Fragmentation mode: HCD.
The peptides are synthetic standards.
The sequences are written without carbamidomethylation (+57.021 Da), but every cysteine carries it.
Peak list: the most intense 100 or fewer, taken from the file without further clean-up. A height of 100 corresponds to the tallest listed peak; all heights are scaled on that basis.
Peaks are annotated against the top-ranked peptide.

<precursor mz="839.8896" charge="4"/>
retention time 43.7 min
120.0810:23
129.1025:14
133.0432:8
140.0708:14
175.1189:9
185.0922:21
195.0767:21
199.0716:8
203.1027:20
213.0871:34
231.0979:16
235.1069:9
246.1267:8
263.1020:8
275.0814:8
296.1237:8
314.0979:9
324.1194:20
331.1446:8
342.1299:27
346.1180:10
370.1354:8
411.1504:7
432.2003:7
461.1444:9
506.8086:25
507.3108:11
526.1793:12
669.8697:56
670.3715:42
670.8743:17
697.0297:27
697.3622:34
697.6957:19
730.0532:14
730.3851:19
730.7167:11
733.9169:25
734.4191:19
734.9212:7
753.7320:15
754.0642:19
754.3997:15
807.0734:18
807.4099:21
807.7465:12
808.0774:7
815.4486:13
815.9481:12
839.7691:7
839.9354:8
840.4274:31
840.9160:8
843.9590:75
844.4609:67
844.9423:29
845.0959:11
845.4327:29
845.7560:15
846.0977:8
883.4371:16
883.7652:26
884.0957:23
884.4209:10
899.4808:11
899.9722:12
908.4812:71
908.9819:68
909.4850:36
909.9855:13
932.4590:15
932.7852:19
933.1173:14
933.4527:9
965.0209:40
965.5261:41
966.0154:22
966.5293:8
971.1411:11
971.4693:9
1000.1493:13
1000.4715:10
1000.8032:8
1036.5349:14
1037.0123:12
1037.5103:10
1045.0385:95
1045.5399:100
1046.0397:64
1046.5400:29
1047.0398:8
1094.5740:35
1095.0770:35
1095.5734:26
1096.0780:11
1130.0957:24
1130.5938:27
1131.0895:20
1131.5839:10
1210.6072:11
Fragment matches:
y1 +R 175.1189
y3 +PC 432.2003
y8^2 506.8086
y11^2 +PND 669.8697
y12^2 +K 733.9169
y13^2 +Y 815.4486
y14^2 +G 843.9590
y15^2 +E 908.4812
y16^2 +I 965.0209
y17^2 +C 1045.0385
y17^3 697.0297
y18^2 +V 1094.5740
y18^3 730.0532
y19^2 +A 1130.0957
y19^3 753.7320
y20^3 +C 807.0734
y21^3 +N 845.0959
y22^3 +D 883.4371
y23^3 +F 932.4590
b2 +ET 231.0979
y15-H2O^2 899.4808
y17-NH3^2 1036.5349
b2-H2O 213.0871
b3-H2O 342.1299
a2 203.1027
internal DF-CO 235.1069
internal DF 263.1020
internal NC 275.0814
internal CAV 331.1446
internal NCA 346.1180
internal DNCA 461.1444
immonium F 120.0810
immonium C(cam) 133.0432
y8^2+i 507.3108
y11^2+i 670.3715
y11^2+2i 670.8743
y17^3+i 697.3622
y17^3+2i 697.6957
y18^3+i 730.3851
y18^3+2i 730.7167
y12^2+i 734.4191
y12^2+2i 734.9212
y19^3+i 754.0642
y19^3+2i 754.3997
y20^3+i 807.4099
y20^3+2i 807.7465
y20^3+3i 808.0774
y13^2+i 815.9481
y14^2+i 844.4609
y21^3+i 845.4327
y22^3+i 883.7652
y22^3+2i 884.0957
y15^2+i 908.9819
y15^2+2i 909.4850
y15^2+3i 909.9855
y23^3+i 932.7852
y23^3+2i 933.1173
y23^3+3i 933.4527
y16^2+i 965.5261
y17^2+i 1045.5399
y17^2+2i 1046.0397
y17^2+3i 1046.5400
y18^2+i 1095.0770
y18^2+2i 1095.5734
y18^2+3i 1096.0780
y19^2+i 1130.5938
y19^2+2i 1131.0895
y19^2+3i 1131.5839
Candidates, best first:
* ETESDFDNCAVCIEGYKPNDVVRILPCR (99%)
Molecular formula: C141H222N40O49S3
Neutral mass: 3355.529 Da
Order not fixed by the main ion series: E1-T2, E3-D5, P18-D20, V21-L25, P26-C27